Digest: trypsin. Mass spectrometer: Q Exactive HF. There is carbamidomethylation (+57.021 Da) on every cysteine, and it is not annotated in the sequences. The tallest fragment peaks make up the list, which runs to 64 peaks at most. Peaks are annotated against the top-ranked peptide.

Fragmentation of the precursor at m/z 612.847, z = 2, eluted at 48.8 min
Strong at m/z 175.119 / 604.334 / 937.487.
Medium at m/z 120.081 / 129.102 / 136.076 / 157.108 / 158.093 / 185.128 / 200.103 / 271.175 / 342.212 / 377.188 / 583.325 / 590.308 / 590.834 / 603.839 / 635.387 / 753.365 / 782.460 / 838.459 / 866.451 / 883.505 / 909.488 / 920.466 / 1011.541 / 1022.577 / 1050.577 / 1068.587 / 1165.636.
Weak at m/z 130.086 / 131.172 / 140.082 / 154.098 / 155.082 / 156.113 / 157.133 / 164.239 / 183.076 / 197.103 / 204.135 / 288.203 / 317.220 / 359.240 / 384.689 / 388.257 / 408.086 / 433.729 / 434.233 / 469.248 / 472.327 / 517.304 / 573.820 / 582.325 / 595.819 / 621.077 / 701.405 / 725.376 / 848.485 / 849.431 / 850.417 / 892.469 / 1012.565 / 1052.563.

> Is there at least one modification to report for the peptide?
No, none.

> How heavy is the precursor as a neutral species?
Take the m/z, subtract 1.00728, multiply what remains by 2, and you get 1223.679 Da.

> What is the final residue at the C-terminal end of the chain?
R (arginine).

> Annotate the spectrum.
mz,ion
175.119,y1 +R
288.203,y2 +I
359.240,y3 +A
472.327,y4 +L
635.387,y5 +Y
782.460,y6 +F
883.505,y7 +T
1068.587,y9 +GQ
590.308,b5
753.365,b6 +Y
377.188,b6²⁺
866.451,b7 +L
433.729,b7²⁺
937.487,b8 +A
469.248,b8²⁺
1050.577,b9 +I
157.108,y1-H2O
158.093,y1-NH3
271.175,y2-NH3
342.212,y3-NH3
197.103,b2-NH3
849.431,b7-NH3
920.466,b8-NH3
725.376,a6
838.459,a7
1022.577,a9
603.839,prec-H2O²⁺
604.334,prec-NH3²⁺
157.133,internal LA-CO
185.128,internal LA
120.081,immonium F
136.076,immonium Y

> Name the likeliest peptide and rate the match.
RGQTFYLAIR
Conf.: almost certain
Could also be: nothing close

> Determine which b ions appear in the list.
b5, b6, b7, b8 and b9.